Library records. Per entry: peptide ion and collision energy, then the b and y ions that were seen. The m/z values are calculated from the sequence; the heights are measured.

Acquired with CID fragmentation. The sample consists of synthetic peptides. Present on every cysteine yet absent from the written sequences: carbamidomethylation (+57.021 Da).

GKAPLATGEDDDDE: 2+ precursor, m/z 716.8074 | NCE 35
```text
(1285.554, 14) "b13"
(1247.491, 33) "y12"
(1176.454, 42) "y11"
(1170.527, 26) "b12"
(1079.401, 4) "y10"
(1055.500, 16) "b11"
(966.317, 82) "y9"
(940.473, 19) "b10"
(895.280, 100) "y8"
(825.446, 28) "b9"
(794.232, 63) "y7"
(737.211, 5) "y6"
(696.404, 8) "b8"
(688.297, 4) "y13^2"
(643.281, 88) "b13^2"
(639.382, 70) "b7"
(608.168, 19) "y5"
(585.767, 7) "b12^2"
(538.335, 73) "b6"
(528.254, 2) "b11^2"
(493.141, 8) "y4"
(470.740, 2) "b10^2"
(467.298, 49) "b5"
(378.114, 4) "y3"
(354.214, 2) "b4"
(263.087, 9) "y2"
(257.161, 6) "b3"
```

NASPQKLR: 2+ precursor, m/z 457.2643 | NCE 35
```text
(799.478, 2) "y7"
(739.410, 15) "b7"
(728.441, 34) "y6"
(641.409, 100) "y5"
(626.326, 7) "b6"
(544.357, 12) "y4"
(498.231, 7) "b5"
(416.298, 24) "y3"
(400.243, 32) "y7^2"
(370.172, 7) "b4"
(364.724, 90) "y6^2"
(321.208, 39) "y5^2"
(313.666, 5) "b6^2"
(288.203, 24) "y2"
(273.119, 12) "b3"
(272.682, 2) "y4^2"
(186.087, 37) "b2"
(175.119, 32) "y1"
```

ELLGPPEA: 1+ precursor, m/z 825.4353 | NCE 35
```text
(736.388, 26) "b7"
(607.345, 2) "b6"
(583.309, 39) "y6"
(510.292, 2) "b5"
(470.225, 55) "y5"
(413.239, 100) "b4"
(316.150, 10) "y3"
```

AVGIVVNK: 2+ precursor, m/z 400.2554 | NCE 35
```text
(629.398, 100) "y6"
(572.377, 4) "y5"
(539.355, 2) "b6"
(459.293, 22) "y4"
(440.287, 5) "b5"
(364.737, 2) "y7^2"
(360.224, 6) "y3"
(341.218, 12) "b4"
(315.203, 1) "y6^2"
(261.156, 2) "y2"
(228.134, 2) "b3"
(171.113, 26) "b2"
```

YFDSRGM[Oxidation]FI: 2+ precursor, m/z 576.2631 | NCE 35
```text
(1020.424, 10) "b8"
(988.456, 6) "y8"
(873.356, 44) "b7"
(841.387, 100) "y7"
(726.360, 23) "y6"
(669.299, 11) "b5"
(639.328, 3) "y5"
(513.198, 2) "b4"
(510.716, 71) "b8^2"
(494.731, 6) "y8^2"
(483.227, 4) "y4"
(437.182, 7) "b7^2"
(426.206, 15) "y3"
(311.139, 25) "b2"
(279.170, 24) "y2"
```

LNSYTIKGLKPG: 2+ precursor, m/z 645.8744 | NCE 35
```text
(1118.657, 100) "b10"
(1063.615, 18) "y10"
(990.562, 64) "b9"
(976.583, 10) "y9"
(877.478, 8) "b8"
(820.456, 7) "b7"
(813.519, 24) "y8"
(712.472, 12) "y7"
(692.361, 9) "b6"
(608.358, 16) "b11^2"
(599.388, 30) "y6"
(589.332, 23) "y11^2"
(579.277, 6) "b5"
(559.832, 15) "b10^2"
(532.311, 40) "y10^2"
(488.795, 6) "y9^2"
(478.230, 1) "b4"
(471.293, 21) "y5"
(439.243, 2) "b8^2"
(414.271, 3) "y4"
(407.263, 1) "y8^2"
(315.166, 8) "b3"
(301.187, 17) "y3"
(228.134, 10) "b2"
```